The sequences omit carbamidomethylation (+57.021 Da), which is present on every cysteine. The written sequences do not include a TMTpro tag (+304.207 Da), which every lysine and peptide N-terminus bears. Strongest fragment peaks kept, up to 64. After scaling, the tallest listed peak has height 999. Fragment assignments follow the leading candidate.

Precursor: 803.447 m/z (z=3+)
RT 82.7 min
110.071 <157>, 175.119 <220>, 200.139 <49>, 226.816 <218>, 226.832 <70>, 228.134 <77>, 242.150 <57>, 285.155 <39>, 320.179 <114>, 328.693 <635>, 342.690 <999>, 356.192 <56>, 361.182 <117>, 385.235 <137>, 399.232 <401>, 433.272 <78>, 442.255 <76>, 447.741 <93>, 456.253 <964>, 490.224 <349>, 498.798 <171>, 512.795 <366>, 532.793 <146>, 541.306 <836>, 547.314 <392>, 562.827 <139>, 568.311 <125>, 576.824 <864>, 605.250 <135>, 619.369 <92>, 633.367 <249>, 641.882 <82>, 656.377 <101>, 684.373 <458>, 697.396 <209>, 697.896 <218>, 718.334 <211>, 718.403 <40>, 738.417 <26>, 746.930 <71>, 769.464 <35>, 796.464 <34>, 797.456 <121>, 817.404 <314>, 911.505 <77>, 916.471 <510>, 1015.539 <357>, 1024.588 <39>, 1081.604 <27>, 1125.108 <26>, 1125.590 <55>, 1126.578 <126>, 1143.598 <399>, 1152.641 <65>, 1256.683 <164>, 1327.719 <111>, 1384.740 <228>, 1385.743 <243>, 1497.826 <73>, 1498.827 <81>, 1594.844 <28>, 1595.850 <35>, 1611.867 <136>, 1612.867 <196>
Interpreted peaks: imm. H 110.071 | y1+ 175.119 | internal IN-CO 200.139 | internal IN 228.134 | internal IQ 242.150 | internal NLG 285.155 | b3++ 342.690 | internal NLGA 356.192 | y3+ 361.182 | b4++ 399.232 | b1+ 433.272 | b5-NH3++ 447.741 | b5++ 456.253 | y4+ 490.224 | b6++ 512.795 | b7-NH3++ 532.793 | b7++ 541.306 | b2+ 547.314 | b8-NH3++ 568.311 | b8++ 576.824 | y5+ 605.250 | b9++ 633.367 | a3+ 656.377 | b3+ 684.373 | b10++ 697.396 | b10++ 13C 697.896 | y6+ 718.334 | b11-NH3++ 738.417 | b11++ 746.930 | a4+ 769.464 | b12++ 796.464 | b4+ 797.456 | y7+ 817.404 | b5+ 911.505 | y8+ 916.471 | y9+ 1015.539 | b6+ 1024.588 | b7+ 1081.604 | y10-H2O+ 1125.590 | y10-NH3+ 1126.578 | y10+ 1143.598 | b8+ 1152.641 | y11+ 1256.683 | y12+ 1327.719 | y13+ 1384.740 | y13+ 13C 1385.743 | y14+ 1497.826 | y14+ 13C 1498.827 | y15-NH3+ 1594.844 | y15-NH3+ 13C 1595.850 | y15+ 1611.867 | y15+ 13C 1612.867
Sequence: QNHINLGAIQVVVLDEADR (firm, 99%)
Chemical formula: C98[13C]7H175N29[15N]2O33; Monoisotopic mass: 2407.3144 Da; Explained intensity: 86%; Cleavages seen: 17 of 18; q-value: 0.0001; Residues whose order the peaks leave open: A17-D18

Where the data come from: Digestion: trypsin. The experiment used Orbitrap Fusion Lumos as its mass spectrometer.